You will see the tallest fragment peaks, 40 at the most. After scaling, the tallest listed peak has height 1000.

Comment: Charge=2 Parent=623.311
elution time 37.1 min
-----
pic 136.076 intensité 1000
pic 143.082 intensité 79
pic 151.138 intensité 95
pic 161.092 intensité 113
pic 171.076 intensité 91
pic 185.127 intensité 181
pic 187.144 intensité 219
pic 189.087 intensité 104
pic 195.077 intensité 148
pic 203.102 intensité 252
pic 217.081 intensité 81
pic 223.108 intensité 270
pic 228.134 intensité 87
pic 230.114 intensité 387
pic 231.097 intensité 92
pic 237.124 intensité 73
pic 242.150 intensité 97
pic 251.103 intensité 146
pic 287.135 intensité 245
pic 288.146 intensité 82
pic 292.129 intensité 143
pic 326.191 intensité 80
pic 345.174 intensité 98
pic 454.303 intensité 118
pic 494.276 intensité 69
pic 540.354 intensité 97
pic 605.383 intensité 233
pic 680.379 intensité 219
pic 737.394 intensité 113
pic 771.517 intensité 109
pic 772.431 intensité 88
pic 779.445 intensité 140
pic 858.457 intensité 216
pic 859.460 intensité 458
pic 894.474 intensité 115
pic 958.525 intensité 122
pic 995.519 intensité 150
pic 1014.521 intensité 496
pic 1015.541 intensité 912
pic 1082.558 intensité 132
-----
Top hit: YSTDVSVDEVK(+4)
Confidence in the match: high
PTMs: a SILAC label on K11
Formula: C53H80[2H]4N12O22
Matched intensity: 29%
Bond coverage: 7 of 10
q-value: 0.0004
Measured neutral mass: 1244.607 Da
Residues the ladder does not order: S6-V7, D8-V10
Peak identities: 136.076 (immonium Y); 151.138 (y1); 223.108 (a2); 251.103 (b2); 494.276 (y4); 680.379 (y6); 779.445 (y7); 894.474 (y8); 995.519 (y9); 1082.558 (y10)

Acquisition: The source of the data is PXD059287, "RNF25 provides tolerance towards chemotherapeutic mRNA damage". The sample material stems from Homo sapiens. The sample: strain: HAP1; material: cells; dose: 5 µM; time: 4 hours; extract: diGly (ubiquitin remnant) peptide enrichment. The protein sample was treated with trypsin for digestion. Spectra were recorded on Q Exactive Plus using HCD fragmentation.